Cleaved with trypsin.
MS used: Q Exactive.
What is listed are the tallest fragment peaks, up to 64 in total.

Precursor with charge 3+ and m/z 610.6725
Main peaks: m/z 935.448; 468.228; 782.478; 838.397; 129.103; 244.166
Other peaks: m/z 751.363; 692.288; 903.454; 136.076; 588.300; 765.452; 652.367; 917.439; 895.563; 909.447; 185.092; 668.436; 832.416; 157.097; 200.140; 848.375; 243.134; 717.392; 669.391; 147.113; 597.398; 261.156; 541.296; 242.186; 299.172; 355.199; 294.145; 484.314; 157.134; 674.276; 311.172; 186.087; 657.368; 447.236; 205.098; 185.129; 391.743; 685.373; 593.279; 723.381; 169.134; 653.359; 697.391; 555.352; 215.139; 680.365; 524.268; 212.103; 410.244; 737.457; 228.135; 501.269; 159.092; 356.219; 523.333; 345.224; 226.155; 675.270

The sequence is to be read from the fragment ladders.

Precursor: m/z 610.6725; charge: 3+; neutral mass: 1828.996 Da.

Here is the y series, read from the C-terminus and starting from water plus a proton (19.018):
y1 147.113: +128.095 = K
y2 244.166: +97.053 = P
y4 501.269: +257.103 = a mass that would fit A + W, or C(+57.02) + P, or E + Q
y5 588.300: +87.031 = S
y6 751.363: +163.063 = Y
y7 838.397: +87.034 = S
y8 935.448: +97.051 = P
MH+ exceeds the last y ion by 894.55, corresponding to a gap (residues unknown)

b series | from N-terminus | start H+ (1.007):
b2 242.186: +241.179 = a mass that would fit K + L/I
b4 484.314: +242.128 = a mass that would fit E + L/I, or K + N
b5 597.398: +113.084 = L/I
b6 668.436: +71.038 = A
b7 782.478: +114.042 = N
b8 895.563: +113.085 = L/I

The steps fix <241.179><242.128>LANLPSYS<257.103>PK, where a mass stands for residues that they leave open. Leu and Ile weigh the same, so both are written L.

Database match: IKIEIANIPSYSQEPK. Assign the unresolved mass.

Gap 241.179 -> IK (241.179)
Gap 242.128 -> IE (242.127)
Gap 257.103 -> QE (257.101)
The peptide's calculated mass is 1828.993 Da.

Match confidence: very strong
Peak labels: y1-H2O = 129.10, imm(Y) = 136.08, y1 = 147.11, internal PS-CO = 157.10, internal IA-CO = 157.13, b3-H2O^2+ = 169.13, internal PS = 185.09, internal IA = 185.13, internal AN = 186.09, internal NI-CO = 200.14, internal IE-CO = 215.14, y2-H2O = 226.16, internal NI = 228.14, b2 = 242.19, internal IE = 243.13, y2 = 244.17, internal IAN = 299.17, y3-H2O = 355.20, internal IEI = 356.22, b7^2+ = 391.74, y8^2+ = 468.23, b4 = 484.31, y4 = 501.27, y5 = 588.30, b5 = 597.40, b6 = 668.44, internal PSYSQE = 692.29, y6 = 751.36, b7-NH3 = 765.45, b7 = 782.48, y7 = 838.40, b8 = 895.56, y8-H2O = 917.44, y8 = 935.45